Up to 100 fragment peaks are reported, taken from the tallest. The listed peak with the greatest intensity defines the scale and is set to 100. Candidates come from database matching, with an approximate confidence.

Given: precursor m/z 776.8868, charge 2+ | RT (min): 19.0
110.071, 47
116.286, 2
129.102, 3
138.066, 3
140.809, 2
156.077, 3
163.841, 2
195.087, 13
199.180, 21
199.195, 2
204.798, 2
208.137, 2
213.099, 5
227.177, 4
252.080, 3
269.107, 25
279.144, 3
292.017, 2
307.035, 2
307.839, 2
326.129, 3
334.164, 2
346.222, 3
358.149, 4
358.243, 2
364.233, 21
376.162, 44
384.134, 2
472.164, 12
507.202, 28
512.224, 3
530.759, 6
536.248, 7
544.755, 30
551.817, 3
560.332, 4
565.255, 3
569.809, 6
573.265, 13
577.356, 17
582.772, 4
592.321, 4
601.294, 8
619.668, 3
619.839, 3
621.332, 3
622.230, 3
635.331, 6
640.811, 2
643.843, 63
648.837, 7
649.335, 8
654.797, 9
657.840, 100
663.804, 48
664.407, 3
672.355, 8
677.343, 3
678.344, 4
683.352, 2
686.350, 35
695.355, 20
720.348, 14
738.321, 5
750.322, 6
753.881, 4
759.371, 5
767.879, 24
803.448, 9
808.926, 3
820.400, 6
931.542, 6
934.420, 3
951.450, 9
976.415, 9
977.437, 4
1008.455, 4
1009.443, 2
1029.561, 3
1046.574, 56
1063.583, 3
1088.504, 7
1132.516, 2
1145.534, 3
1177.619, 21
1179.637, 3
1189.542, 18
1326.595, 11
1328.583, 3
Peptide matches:
#1 IIHGRPEKDMHGY (confidence 99%)
Formula: C68H105N21O19S; Precursor error: -1.7 ppm; Protein match: Sarcosine dehydrogenase, mitochondrial (SARDH, Q9UL12); Precursor neutral mass: 1551.759 Da
Annotation: imm H at 110.071; int HG at 195.087; a(2)+ at 199.180; b(2)+ at 227.177; int MH at 269.107; int MHG at 326.129; b(3)-H2O+ at 346.222; y(3)-H2O+ at 358.149; b(3)+ at 364.233; y(3)+ at 376.162; int DMH at 384.134; y(4)+ at 507.202; int KDMH at 512.224; b(5)-NH3+ at 560.332; b(5)+ at 577.356; y(5)+ at 622.230; b(11)-H2O++ at 648.837; b(11)-NH3++ at 649.335; y(11)-H2O++ at 654.797; b(11)++ at 657.840; y(11)++ at 663.804; b(12)-H2O++ at 677.343; b(12)++ at 686.350; y(12)++ at 720.348; int PEKDMH at 738.321; y(6)+ at 750.322; precursor-H2O++ at 767.879; b(7)+ at 803.448; b(8)+ at 931.542; y(8)+ at 976.415; b(9)+ at 1046.574; y(9)+ at 1132.516; b(10)+ at 1177.619; y(10)+ at 1189.542; y(11)+ at 1326.595

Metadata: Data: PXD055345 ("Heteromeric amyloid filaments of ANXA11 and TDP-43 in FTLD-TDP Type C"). In terms of species, the sample is from Homo sapiens. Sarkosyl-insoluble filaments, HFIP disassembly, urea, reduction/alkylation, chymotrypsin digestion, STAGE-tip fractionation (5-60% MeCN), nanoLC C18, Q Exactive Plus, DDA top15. Recorded for this sample: material: prefrontal cortex, sarkosyl-insoluble filament extract; clinical group: FTLD-TDP type C; extract: sarkosyl-insoluble, chymotrypsin digest; fraction: 3. The proteins had been digested by chymotrypsin. Fragmentation was carried out by HCD, with Q Exactive Plus as the instrument.